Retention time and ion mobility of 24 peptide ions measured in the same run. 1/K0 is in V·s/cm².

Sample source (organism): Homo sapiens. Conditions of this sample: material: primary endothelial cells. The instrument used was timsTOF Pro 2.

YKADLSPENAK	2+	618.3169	10.4	0.920
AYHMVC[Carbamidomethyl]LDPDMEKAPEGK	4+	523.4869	25.8	0.812
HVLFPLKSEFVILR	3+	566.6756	50.6	0.876
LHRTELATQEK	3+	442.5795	6.8	0.768
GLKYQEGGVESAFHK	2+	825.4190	17.2	1.042
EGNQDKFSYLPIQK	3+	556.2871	28.7	0.825
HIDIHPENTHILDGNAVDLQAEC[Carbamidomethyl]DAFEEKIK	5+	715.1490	44.1	0.989
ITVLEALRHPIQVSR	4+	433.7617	39.9	0.780
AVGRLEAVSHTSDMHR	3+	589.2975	10.7	0.873
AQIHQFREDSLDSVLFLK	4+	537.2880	46.3	0.824
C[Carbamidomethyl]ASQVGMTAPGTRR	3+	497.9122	10.1	0.822
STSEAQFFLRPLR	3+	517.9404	39.0	0.809
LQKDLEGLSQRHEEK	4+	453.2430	10.1	0.738
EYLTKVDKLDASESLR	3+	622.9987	24.0	0.870
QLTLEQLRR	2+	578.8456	20.9	0.894
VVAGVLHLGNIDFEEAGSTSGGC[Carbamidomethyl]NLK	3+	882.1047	47.9	1.086
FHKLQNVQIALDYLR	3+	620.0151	40.3	0.847
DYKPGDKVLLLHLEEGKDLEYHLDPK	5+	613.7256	40.0	0.854
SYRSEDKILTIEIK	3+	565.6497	28.9	0.835
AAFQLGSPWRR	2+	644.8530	30.7	0.936
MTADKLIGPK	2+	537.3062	15.5	0.857
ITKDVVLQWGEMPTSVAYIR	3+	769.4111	52.5	0.907
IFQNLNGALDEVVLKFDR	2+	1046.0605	59.2	1.211
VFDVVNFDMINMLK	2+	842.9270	61.7	1.073